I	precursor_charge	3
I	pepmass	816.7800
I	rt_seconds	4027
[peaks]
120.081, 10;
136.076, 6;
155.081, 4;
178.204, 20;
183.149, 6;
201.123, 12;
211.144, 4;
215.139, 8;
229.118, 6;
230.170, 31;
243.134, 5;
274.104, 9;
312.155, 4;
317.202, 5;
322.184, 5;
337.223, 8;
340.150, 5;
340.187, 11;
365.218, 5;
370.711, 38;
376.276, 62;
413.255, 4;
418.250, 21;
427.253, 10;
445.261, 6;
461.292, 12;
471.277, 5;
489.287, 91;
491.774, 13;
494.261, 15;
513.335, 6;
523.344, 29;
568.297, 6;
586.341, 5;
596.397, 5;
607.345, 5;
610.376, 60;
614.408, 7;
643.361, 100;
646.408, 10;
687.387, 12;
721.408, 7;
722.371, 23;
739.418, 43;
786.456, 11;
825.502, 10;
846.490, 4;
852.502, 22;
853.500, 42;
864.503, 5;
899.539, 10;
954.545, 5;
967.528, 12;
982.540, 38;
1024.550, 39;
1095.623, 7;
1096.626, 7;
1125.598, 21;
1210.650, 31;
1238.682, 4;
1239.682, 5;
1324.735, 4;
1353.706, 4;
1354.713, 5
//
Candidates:
  [TMT6plex]-STAPGPLELDLTGDLESFK[TMT6plex] 99%
Calculated mass: 2447.3201 Da
Mass error: -0.8 ppm
Matched intensity: 79%
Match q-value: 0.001
Taxon: Mus musculus
Measured neutral mass: 2447.318 Da
Peptide ends: one end was not made by the enzyme
Fragment annotation:
m/z 376.276: y1+
m/z 523.344: y2+
m/z 610.376: y3+
m/z 739.418: y4+
m/z 852.502: y5+
m/z 967.528: y6+
m/z 1024.550: y7+
m/z 1125.598: y8+
m/z 1238.682: y9+
m/z 1353.706: y10+
m/z 317.202: b1+
m/z 418.250: b2+
m/z 489.287: b3+
m/z 586.341: b4+
m/z 643.361: b5+
m/z 853.500: b7+
m/z 982.540: b8+
m/z 1095.623: b9+
m/z 1210.650: b10+
m/z 721.408: y4-H2O+
m/z 471.277: b3-H2O+
m/z 461.292: a3+
m/z 825.502: a7+
m/z 954.545: a8+
m/z 155.081: int. PG
m/z 183.149: int. PL-CO
m/z 201.123: int. LD-CO
m/z 211.144: int. PL
m/z 215.139: int. LT
m/z 229.118: int. LD
m/z 243.134: int. LE
m/z 274.104: int. TGD
m/z 340.187: int. PLE
m/z 365.218: int. PGPL
m/z 494.261: int. PGPLE
m/z 568.297: int. PLELD
m/z 607.345: int. PGPLEL
m/z 120.081: Imm-F
m/z 230.170: cleaved tag
m/z 1096.626: b9+ iso1
m/z 1239.682: y9+ iso1
m/z 1354.713: y10+ iso1

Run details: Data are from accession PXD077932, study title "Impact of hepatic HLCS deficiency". Sample source (organism): Mus musculus. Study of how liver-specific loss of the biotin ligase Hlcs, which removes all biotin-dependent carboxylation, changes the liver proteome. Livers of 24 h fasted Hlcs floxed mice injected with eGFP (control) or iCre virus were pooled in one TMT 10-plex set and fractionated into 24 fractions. Protease used: trypsin. Recorded with HCD fragmentation (instrument: Orbitrap Fusion Lumos).